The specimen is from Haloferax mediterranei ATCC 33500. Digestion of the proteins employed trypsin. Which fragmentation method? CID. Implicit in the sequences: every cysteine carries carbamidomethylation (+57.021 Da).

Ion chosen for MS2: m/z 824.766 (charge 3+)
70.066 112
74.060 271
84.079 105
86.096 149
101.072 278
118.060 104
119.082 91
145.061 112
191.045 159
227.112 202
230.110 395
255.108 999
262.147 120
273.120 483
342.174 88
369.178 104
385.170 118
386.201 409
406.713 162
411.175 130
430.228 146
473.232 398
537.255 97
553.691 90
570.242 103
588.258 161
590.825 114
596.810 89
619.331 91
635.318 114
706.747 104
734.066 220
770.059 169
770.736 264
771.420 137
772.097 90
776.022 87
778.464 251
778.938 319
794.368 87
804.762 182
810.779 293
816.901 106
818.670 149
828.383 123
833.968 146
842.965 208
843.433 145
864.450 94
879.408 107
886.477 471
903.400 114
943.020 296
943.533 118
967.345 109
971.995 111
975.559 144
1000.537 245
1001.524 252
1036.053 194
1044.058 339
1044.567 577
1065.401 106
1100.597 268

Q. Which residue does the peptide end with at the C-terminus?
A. Lysine (K)

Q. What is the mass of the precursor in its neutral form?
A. The expression (m/z − 1.00728) × 3 evaluates to 2471.276 Da.

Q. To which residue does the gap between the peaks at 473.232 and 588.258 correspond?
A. It works out to 115.026, which fits aspartate (D) (residue mass 115.027).

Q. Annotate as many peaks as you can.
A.
m/z 74.060: y1(2+)
m/z 975.559: y9
m/z 842.965: y15(2+)
m/z 886.477: y16(2+)
m/z 943.020: y17(2+)
m/z 1000.537: y18(2+)
m/z 1044.058: y19(2+)
m/z 1100.597: y20(2+)
m/z 734.066: y20(3+)
m/z 145.061: b1
m/z 273.120: b2
m/z 386.201: b3
m/z 473.232: b4
m/z 588.258: b5
m/z 635.318: b11(2+)
m/z 833.968: y15-18(2+)
m/z 255.108: b2-18
m/z 369.178: b3-17
m/z 570.242: b5-18
m/z 70.066: Imm-P
m/z 84.079: Imm-K-17
m/z 86.096: Imm-L/I
m/z 101.072: Imm-Q
m/z 1044.567: y19(2+) M+1

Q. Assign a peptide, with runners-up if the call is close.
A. [+43.0058]-TQLSDLSEPVRVEPLPHADVVK, good, 90%